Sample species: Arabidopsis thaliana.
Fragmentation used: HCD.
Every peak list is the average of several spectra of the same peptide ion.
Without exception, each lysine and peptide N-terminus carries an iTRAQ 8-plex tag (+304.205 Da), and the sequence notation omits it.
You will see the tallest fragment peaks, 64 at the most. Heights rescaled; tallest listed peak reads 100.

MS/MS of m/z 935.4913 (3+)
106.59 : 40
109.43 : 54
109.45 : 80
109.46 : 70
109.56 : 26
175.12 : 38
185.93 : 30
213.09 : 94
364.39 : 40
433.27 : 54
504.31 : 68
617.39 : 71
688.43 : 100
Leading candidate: QALAPPALSPDLETFMSWADAIR
Estimated confidence: 60%
Peaks accounted for:
106.59 : 40 unknown
109.43 : 54 unknown
109.45 : 80 unknown
109.46 : 70 unknown
109.56 : 26 unknown
175.12 : 38 y1+
185.93 : 30 unknown
213.09 : 94 internal PD
364.39 : 40 unknown
433.27 : 54 b1+
504.31 : 68 b2+
617.39 : 71 b3+
688.43 : 100 b4+